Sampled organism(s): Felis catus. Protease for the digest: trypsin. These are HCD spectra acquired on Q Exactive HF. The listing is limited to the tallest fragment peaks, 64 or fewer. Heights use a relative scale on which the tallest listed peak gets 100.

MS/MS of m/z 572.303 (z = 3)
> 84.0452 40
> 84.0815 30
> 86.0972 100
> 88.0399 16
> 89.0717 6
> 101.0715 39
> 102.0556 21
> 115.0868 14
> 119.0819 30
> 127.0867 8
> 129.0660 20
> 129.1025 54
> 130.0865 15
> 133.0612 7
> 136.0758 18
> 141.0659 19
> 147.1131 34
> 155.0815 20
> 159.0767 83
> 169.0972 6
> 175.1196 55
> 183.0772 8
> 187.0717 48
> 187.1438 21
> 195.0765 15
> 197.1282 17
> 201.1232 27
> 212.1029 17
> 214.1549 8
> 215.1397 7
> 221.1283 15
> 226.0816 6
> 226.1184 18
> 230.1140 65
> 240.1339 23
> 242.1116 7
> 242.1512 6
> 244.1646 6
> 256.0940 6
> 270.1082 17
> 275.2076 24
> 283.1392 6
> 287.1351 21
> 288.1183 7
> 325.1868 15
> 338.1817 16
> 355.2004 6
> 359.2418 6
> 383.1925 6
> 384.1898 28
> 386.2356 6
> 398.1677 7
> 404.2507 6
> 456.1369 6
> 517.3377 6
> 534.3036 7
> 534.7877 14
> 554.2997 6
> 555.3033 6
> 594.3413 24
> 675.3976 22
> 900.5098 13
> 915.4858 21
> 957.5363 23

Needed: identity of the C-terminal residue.
Lysine (K)

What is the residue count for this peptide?
Length: 16 residues.

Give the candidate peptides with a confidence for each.
DATQITQGPQSAIEKK
Chance of being right: 99%

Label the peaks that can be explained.
84.05 imm(E-H2O), 84.08 imm(K-NH3), 86.10 imm(L/I), 88.04 a1, 101.07 imm(Q), 102.06 imm(E), 129.10 y1-H2O, 130.09 y1-NH3, 147.11 y1, 159.08 a2, 187.07 b2, 270.11 b3-H2O, 275.21 y2, 283.14 internal-QGP, 287.14 internal-TQG, 288.12 b3, 384.19 internal-TQGP, 386.24 y3-H2O, 398.17 b4-H2O, 404.25 y3, 517.34 y4, 534.30 y10-H2O++, 534.79 y10-NH3++, 675.40 y6, 900.51 y8, 957.54 y9

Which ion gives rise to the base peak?
The ion at m/z 86.0972 is imm(L/I), corresponding to the immonium ion of leucine or isoleucine.